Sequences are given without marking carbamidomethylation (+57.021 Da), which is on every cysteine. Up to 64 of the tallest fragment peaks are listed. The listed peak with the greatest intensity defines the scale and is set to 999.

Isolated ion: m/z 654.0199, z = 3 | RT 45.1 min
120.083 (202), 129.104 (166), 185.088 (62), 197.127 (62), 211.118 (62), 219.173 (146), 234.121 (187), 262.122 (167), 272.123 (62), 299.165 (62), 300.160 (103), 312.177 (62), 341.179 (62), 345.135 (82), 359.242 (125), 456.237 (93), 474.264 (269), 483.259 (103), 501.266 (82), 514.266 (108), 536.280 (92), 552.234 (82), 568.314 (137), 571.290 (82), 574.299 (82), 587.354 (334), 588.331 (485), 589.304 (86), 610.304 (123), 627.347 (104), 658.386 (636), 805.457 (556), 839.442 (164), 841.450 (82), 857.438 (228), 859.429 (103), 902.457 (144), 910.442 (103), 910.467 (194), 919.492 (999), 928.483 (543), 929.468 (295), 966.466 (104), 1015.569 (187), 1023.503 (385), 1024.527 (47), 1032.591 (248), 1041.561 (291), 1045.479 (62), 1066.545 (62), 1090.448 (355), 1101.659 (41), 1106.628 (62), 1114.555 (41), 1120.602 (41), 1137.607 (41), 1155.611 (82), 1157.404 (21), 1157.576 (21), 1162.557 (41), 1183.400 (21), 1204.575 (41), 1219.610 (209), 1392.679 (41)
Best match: DKGSLSPATAINFALDIAR [0.99]
Modifications: none
Formula: C86H142N24O28
Calculated monoisotopic mass: 1959.0425 Da
Intensity explained: 54%
Cleavages seen: 9 of 18
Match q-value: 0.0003
Source protein: non-specific serine/threonine protein kinase (E5676_scaffold1932G00140, A0A5A7SX55)
Protein positions: 259-277
Species: Cucumis melo
Residues the ladder does not order: D1-L5, S6-T9, I17-R19
Marked peaks: imm(F) 120.083 | y3 359.242 | y4 474.264 | b5-H2O 483.259 | b5 501.266 | internal PATAIN 568.314 | y5 587.354 | y6 658.386 | y7 805.457 | b9-H2O 839.442 | b9 857.438 | y8-NH3 902.457 | b10-H2O 910.467 | y8 919.492 | b10 928.483 | y9-NH3 1015.569 | b11-NH3 1024.527 | y9 1032.591 | b11 1041.561 | b12-H2O 1137.607 | b12 1155.611

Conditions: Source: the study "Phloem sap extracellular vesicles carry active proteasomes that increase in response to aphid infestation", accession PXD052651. Derived from Cucumis melo var. momordica. The study characterises the proteome of extracellular vesicles isolated from melon phloem sap and asks how it changes in response to aphid infestation. Vesicle samples from aphid-infested and non-infested plants were analysed; each run holds two pooled samples, with two runs per condition. Conditions of this sample: material: phloem sap extracellular vesicles. Cleavage enzyme: trypsin. Instrument: TripleTOF 5600.